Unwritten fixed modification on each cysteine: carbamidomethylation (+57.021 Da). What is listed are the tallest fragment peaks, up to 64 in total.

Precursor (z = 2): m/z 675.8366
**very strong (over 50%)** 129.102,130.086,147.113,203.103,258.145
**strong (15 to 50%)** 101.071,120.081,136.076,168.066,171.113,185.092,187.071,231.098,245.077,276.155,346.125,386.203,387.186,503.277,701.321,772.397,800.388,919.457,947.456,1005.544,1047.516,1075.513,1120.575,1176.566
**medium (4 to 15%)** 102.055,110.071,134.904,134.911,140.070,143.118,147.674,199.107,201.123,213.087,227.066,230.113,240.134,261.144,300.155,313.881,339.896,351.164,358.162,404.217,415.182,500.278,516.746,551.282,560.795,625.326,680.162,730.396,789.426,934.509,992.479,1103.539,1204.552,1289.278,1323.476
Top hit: TEDAQRVFQEK [0.99]
PTMs: none
Molecular formula: C57H91N17O21
Backbone bonds with an ion: 8 of 10
Protein: Protein XRP2 (Rp2, Q9EPK2)
Location: 271-281
Taxon: Mus musculus
Neutral mass: 1349.659 Da
Stretches of unproven order: T1-E2, Q5-R6
Explained peaks:
- 101.071: Q immonium
- 102.055: E immonium
- 120.081: F immonium
- 129.102: y1-H2O
- 130.086: y1-NH3
- 147.113: y1
- 187.071: int(DA)
- 203.103: a2
- 213.087: b2-H2O
- 227.066: int(ED-H2O)
- 231.098: b2
- 245.077: int(ED)
- 258.145: y2-H2O
- 276.155: y2
- 346.125: b3
- 351.164: b6++
- 386.203: y3-H2O
- 387.186: y3-NH3
- 404.217: y3
- 503.277: y8++
- 551.282: y4
- 560.795: y9++
- 701.321: b6
- 772.397: a7
- 789.426: y6-NH3
- 800.388: b7
- 919.457: a8
- 934.509: y7
- 947.456: b8
- 1005.544: y8
- 1047.516: a9
- 1075.513: b9
- 1103.539: y9-NH3
- 1120.575: y9
- 1176.566: a10
- 1204.552: b10

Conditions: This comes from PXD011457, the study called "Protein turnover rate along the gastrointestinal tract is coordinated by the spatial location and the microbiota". The material is from Mus musculus. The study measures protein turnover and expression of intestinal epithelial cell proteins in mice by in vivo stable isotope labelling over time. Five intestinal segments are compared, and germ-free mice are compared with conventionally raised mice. Sample conditions: treatment: germ-free. Enzyme: trypsin. The spectra were recorded with HCD fragmentation.